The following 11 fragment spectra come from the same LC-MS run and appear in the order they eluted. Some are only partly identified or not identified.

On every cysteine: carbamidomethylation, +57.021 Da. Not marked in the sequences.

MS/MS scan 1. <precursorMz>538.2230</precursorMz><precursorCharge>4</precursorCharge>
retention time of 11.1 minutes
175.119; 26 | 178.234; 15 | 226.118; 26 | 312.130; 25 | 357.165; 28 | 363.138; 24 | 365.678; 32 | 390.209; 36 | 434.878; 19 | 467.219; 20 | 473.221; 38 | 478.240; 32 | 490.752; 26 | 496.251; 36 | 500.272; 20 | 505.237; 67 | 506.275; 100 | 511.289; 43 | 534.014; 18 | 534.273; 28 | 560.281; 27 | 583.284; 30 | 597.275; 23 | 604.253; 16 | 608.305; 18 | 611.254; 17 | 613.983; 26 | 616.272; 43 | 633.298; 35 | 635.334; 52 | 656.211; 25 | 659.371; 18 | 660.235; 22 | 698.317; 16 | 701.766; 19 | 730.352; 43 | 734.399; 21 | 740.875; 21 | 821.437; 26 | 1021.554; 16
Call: SSHCDS[Phospho]PPRSQTPQDTNR
Confidence in the match: leaning, 80%
Next best: other - doubtful, 20%
Identified fragments:
175.119,y1
312.130,b3
357.165,y6-NH3^2+
365.678,y6^2+
390.209,y3
505.237,y4
611.254,b11-H3PO4^2+
616.272,y5-NH3
633.298,y5
656.211,b6-H3PO4
701.766,b12-H2O^2+
730.352,y6

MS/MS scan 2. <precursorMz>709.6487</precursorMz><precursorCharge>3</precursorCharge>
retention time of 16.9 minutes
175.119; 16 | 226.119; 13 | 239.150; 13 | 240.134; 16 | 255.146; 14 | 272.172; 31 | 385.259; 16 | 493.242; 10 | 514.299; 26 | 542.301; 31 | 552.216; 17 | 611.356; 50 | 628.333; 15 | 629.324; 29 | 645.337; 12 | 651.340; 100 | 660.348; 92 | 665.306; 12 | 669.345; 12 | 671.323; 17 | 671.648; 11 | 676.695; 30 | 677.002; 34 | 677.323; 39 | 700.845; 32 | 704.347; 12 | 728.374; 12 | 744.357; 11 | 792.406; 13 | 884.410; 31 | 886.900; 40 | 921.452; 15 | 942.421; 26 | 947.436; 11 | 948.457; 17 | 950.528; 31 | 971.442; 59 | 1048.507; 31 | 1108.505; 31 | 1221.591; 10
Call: KQGGGDHQIHSAS[Phospho]DDEIPR
Confidence in the match: fairly confident, 95%
Next best: KQGGGDHQIHS[Phospho]ASDDEIPR - doubtful, 5%
The site of the modification is ambiguous.
Identified fragments (first sequence):
175.119,y1
239.150,b2-H2O
240.134,b2-NH3
255.146,y2-NH3
272.172,y2
385.259,y3
514.299,y4
629.324,y5
744.357,y6
884.410,y8-H3PO4
886.900,y17-H3PO4^2+
921.452,b9
971.442,y9-H3PO4
1108.505,y10-H3PO4
1221.591,y11-H3PO4

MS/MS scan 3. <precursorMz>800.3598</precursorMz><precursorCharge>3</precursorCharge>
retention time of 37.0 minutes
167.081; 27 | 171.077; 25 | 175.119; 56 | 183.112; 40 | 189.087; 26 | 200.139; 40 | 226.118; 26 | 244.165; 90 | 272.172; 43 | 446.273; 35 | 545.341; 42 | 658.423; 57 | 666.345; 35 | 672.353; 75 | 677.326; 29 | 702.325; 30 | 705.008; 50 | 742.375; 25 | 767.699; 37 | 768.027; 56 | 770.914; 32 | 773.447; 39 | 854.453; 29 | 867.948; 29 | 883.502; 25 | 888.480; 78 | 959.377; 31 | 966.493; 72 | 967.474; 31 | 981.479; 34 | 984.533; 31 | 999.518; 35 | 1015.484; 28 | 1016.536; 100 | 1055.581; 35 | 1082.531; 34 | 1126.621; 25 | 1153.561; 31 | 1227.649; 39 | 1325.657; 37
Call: TST[Phospho]PTGHGAS[Phospho]PTKQDDLVISAR
Confidence in the match: leaning, 70%
Next best: TST[Phospho]PT[Phospho]GHGASPTKQDDLVISAR - doubtful, 10%; other - doubtful, 20%
The site of the modification is ambiguous.
Identified fragments (first sequence):
171.077,b2-H2O
175.119,y1
189.087,b2
446.273,y4
545.341,y5
658.423,y6
677.326,y19^3+
767.699,parent-H3PO4^3+
768.027,parent-H3PO4^3+ 13C
773.447,y7
888.480,y8
966.493,y19-H3PO4^2+
999.518,y9-NH3
1015.484,y19^2+
1016.536,y9
1126.621,y10-H2O

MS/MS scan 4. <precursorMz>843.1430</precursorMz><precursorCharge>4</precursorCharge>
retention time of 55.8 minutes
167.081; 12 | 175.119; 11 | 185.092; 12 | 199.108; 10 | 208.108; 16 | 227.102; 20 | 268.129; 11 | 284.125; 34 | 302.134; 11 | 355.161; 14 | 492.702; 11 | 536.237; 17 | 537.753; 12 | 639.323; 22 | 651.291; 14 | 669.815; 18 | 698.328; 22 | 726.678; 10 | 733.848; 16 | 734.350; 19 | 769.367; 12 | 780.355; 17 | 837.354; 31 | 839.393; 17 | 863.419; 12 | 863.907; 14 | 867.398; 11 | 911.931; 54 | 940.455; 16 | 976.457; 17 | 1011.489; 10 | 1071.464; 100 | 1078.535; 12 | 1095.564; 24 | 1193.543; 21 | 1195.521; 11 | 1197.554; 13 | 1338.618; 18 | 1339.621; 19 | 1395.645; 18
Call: SLEKGPS[Phospho]LSVDPEGAPSTAAGPGLPHGEGSTACR
Confidence in the match: doubtful, 35%
Next best: S[Phospho]LEKGPSLSVDPEGAPSTAAGPGLPHGEGSTACR - doubtful, 35%; SLEKGPSLS[Phospho]VDPEGAPSTAAGPGLPHGEGSTACR - doubtful, 20%
The site of the modification is ambiguous.
Identified fragments (first sequence):
167.081,PS-H2O internal
175.119,y1
185.092,PS internal
199.108,PE-CO internal
227.102,PE internal
284.125,PEG internal
302.134,SVD internal
355.161,PEGA internal
536.237,y10^2+
651.291,y6
669.815,y13^2+
698.328,y14^2+
733.848,y15^2+
734.350,y15^2+ 13C
769.367,y16^2+
837.354,y8
863.419,y18^2+
911.931,y19^2+
1071.464,y10
1078.535,b10
1095.564,b11-H3PO4
1193.543,b11
1338.618,y13
1339.621,y13 13C
1395.645,y14

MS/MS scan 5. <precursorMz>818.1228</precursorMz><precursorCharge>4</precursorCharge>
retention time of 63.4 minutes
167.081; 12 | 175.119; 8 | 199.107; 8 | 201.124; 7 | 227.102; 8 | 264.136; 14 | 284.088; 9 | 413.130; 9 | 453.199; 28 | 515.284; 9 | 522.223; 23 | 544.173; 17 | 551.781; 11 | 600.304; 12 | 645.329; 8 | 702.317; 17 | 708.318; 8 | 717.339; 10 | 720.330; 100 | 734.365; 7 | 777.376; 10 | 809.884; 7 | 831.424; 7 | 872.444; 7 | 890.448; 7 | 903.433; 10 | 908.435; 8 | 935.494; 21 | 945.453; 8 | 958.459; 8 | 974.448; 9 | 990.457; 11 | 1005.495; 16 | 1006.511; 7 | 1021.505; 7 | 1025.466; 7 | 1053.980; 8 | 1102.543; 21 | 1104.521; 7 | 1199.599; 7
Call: AIQAGCSQEEDSVSLQSLS[Phospho]PPPSTGSLSNSR
Confidence in the match: doubtful, 15%
Next best: AIQAGCS[Phospho]QEEDSVSLQSLSPPPSTGSLSNSR - doubtful, 10%; AIQAGCSQEEDS[Phospho]VSLQSLSPPPSTGSLSNSR - doubtful, 10%; AIQAGCSQEEDSVS[Phospho]LQSLSPPPSTGSLSNSR - doubtful, 10%; other - tentative, 55%
The site of the modification is ambiguous.
Identified fragments (first sequence):
175.119,y1
551.781,y11^2+
600.304,y12^2+
645.329,y6-H2O
908.435,y9
1005.495,y10
1102.543,y11
1199.599,y12

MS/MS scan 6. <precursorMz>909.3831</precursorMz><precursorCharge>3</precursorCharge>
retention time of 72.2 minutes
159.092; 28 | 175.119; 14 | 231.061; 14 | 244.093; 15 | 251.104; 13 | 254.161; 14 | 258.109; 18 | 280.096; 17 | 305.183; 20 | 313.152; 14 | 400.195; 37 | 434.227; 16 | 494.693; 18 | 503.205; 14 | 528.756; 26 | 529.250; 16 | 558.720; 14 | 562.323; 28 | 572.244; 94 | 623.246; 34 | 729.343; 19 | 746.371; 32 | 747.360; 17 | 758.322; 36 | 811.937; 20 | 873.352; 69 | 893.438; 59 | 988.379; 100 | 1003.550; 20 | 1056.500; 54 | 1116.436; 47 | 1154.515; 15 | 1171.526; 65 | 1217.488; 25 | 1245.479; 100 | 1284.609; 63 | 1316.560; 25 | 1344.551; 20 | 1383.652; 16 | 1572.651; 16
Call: GRADGDWDDQEVLDYFS[Phospho]DKESAK
Confidence in the match: confident, 99%
Identified fragments:
159.092,immonium W
231.061,DD internal
244.093,DQ internal
258.109,QE internal
305.183,y3
400.195,b4
434.227,y4
494.693,b9^2+
528.756,y9-H3PO4^2+
558.720,b10^2+
562.323,y5
572.244,b6
623.246,b11^2+
746.371,y7-H3PO4
758.322,b7
873.352,b8
893.438,y8-H3PO4
988.379,b9
1056.500,y9-H3PO4
1116.436,b10
1171.526,y10-H3PO4
1217.488,a11
1245.479,b11
1284.609,y11-H3PO4
1316.560,a12
1344.551,b12
1572.651,b14

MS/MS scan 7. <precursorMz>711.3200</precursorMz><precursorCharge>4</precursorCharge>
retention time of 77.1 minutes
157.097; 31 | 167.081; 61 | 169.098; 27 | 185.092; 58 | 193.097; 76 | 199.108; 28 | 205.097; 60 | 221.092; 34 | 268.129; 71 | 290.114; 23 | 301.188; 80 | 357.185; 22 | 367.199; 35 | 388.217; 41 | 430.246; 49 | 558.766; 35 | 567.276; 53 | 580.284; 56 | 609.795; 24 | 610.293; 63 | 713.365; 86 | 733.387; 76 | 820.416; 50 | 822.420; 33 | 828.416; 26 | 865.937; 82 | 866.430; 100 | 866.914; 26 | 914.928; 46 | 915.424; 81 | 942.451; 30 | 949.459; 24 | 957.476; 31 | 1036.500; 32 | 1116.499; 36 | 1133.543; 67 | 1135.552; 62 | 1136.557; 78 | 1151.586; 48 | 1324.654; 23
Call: GYSYFTGSS[Phospho]PPLSPSTPSESPTFSPGK
Confidence in the match: doubtful, 30%
Next best: GYSYFTGSSPPLS[Phospho]PSTPSESPTFSPGK - doubtful, 20%; GYS[Phospho]YFTGSSPPLSPSTPSESPTFSPGK - doubtful, 15%; GYSY[Phospho]FTGSSPPLSPSTPSESPTFSPGK - doubtful, 5%; other - doubtful, 30%
The site of the modification is ambiguous.
Identified fragments (first sequence):
193.097,a2
221.092,b2
290.114,b3-H2O
301.188,y3
367.199,y7^2+
388.217,y4
558.766,y11-NH3^2+
567.276,y11^2+
733.387,y7
820.416,y8
949.459,y9
1036.500,y10
1116.499,y11-NH3
1133.543,y11

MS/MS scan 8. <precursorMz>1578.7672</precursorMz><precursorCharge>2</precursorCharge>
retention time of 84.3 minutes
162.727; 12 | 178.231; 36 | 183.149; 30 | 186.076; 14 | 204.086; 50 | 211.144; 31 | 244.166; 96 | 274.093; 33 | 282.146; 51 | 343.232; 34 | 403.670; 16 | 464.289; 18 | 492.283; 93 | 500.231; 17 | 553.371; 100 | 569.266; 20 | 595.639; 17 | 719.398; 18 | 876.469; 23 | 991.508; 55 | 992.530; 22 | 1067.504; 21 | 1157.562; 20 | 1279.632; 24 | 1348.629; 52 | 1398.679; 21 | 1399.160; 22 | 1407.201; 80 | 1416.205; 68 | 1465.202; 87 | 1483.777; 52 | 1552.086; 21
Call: VQPPSPLPSSIDSNSS[Phospho]PEEATQFQPIVPK
Confidence in the match: doubtful, 35%
Next best: VQPPSPLPSSIDSNS[Phospho]SPEEATQFQPIVPK - doubtful, 5%; VQPPS[Phospho]PLPSSIDSNSSPEEATQFQPIVPK - doubtful, 5%; other - tentative, 55%
The site of the modification is ambiguous.
Identified fragments (first sequence):
244.166,y2
282.146,PPS internal
343.232,y3
492.283,PPSPL internal
500.231,PSSID internal
553.371,y5
719.398,b7
1416.205,y27-H3PO4^2+
1465.202,y27^2+
1483.777,y13

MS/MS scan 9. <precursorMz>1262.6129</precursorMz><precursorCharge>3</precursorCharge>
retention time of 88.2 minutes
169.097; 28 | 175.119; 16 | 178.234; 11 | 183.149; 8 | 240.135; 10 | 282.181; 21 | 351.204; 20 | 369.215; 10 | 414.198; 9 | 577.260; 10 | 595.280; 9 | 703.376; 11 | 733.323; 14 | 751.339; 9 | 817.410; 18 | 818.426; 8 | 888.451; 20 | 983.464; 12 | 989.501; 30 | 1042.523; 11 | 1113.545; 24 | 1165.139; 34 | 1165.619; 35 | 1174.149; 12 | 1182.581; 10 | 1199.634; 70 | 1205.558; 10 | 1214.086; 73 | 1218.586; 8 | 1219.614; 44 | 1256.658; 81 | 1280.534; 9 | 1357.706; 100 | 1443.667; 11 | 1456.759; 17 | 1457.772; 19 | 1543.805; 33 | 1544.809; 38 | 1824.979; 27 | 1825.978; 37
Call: TTAGTYSS[Phospho]PPPASYSTLQAPALSVTGPITANSEQIAR
Confidence in the match: tentative, 50%
Next best: TTAGTYSSPPPASY[Phospho]STLQAPALSVTGPITANSEQIAR - doubtful, 10%; TTAGTYS[Phospho]SPPPASYSTLQAPALSVTGPITANSEQIAR - doubtful, 5%; TTAGTYSSPPPAS[Phospho]YSTLQAPALSVTGPITANSEQIAR - doubtful, 5%; other - doubtful, 30%
The site of the modification is ambiguous.
Identified fragments (first sequence):
169.097,PA internal
175.119,y1
240.135,APA internal
282.181,PAL internal
369.215,PALS internal
414.198,b5-H2O
577.260,b6-H2O
703.376,y6
817.410,y7
888.451,y8
989.501,y9
1199.634,y11
1256.658,y12
1357.706,y13
1456.759,y14
1457.772,y14 13C
1543.805,y15
1544.809,y15 13C
1824.979,y18
1825.978,y18 13C

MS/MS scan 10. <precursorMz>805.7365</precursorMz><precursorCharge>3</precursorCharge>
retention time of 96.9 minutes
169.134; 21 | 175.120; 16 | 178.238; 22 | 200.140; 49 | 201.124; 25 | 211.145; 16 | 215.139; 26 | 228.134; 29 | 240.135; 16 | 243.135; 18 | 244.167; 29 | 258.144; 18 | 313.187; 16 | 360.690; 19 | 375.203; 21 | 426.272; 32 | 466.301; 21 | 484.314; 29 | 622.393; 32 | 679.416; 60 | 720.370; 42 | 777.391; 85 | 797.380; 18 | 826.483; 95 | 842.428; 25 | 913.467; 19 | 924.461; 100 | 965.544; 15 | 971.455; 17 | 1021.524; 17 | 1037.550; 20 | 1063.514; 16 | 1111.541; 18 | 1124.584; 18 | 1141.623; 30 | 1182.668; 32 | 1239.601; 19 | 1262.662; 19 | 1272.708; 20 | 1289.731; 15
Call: IEKLPS[Phospho]ISDLDSIFGPVLS[Phospho]PK
Confidence in the match: tentative, 60%
Next best: IEKLPSIS[Phospho]DLDSIFGPVLS[Phospho]PK - tentative, 40%
The site of the modification is ambiguous.
Identified fragments (first sequence):
201.124,IS internal
211.145,LP internal
215.139,a2
240.135,EK-H2O internal
243.135,b2
244.167,y2
258.144,EK internal
313.187,y3-H3PO4
360.690,y6^2+
426.272,y4-H3PO4
466.301,b4-H2O
484.314,b4
622.393,y6-H3PO4
679.416,y7-H3PO4
720.370,y6
777.391,y7
826.483,y8-H3PO4
924.461,y8
965.544,b9-H3PO4
1037.550,y9
1063.514,b9
1124.584,y10
1141.623,y11-H3PO4
1239.601,y11

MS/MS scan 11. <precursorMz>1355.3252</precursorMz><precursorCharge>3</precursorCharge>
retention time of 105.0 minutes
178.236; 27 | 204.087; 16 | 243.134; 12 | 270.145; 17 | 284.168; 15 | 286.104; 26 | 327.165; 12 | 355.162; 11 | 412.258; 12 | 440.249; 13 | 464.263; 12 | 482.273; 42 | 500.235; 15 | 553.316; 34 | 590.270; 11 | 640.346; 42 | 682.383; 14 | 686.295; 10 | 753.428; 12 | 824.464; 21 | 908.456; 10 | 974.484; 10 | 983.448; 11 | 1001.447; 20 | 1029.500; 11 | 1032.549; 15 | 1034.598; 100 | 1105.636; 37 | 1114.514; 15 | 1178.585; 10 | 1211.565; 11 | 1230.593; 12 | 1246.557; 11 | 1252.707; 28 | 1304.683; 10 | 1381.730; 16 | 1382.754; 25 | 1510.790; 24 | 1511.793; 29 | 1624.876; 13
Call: TDS[Phospho]LTGEDSLLDCSLLSNPTAGLLEEFAPIALSAPTHK
Confidence in the match: doubtful, 35%
Next best: TDSLTGEDSLLDCSLLS[Phospho]NPTAGLLEEFAPIALSAPTHK - doubtful, 10%; TDSLTGEDS[Phospho]LLDCSLLSNPTAGLLEEFAPIALSAPTHK - doubtful, 10%; TDSLTGEDSLLDCS[Phospho]LLSNPTAGLLEEFAPIALSAPTHK - doubtful, 10%; other - doubtful, 35%
The site of the modification is ambiguous.
Identified fragments (first sequence):
243.134,LE internal
270.145,PTA internal
284.168,y2
286.104,b3-H3PO4
327.165,PTAG internal
440.249,PTAGL internal
464.263,y4-H2O
482.273,y4
500.235,b5-H3PO4
553.316,y5
640.346,y6
686.295,b7-H3PO4
753.428,y7
824.464,y8
1001.447,b10-H3PO4
1034.598,y10
1105.636,y11
1252.707,y12
1510.790,y14
1511.793,y14 13C

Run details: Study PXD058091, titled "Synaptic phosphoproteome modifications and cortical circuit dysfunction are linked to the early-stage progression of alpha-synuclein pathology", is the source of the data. Sample: Mus musculus. Sample conditions: strain: C57; material: sensorimotor cortex homogenate; treatment: monomeric alpha-synuclein (control); time: 3 months post-injection; extract: phosphopeptide enrichment (PolyMAC). Protein digestion was performed with trypsin. The instrument was Orbitrap Fusion Lumos, and the fragmentation method was HCD.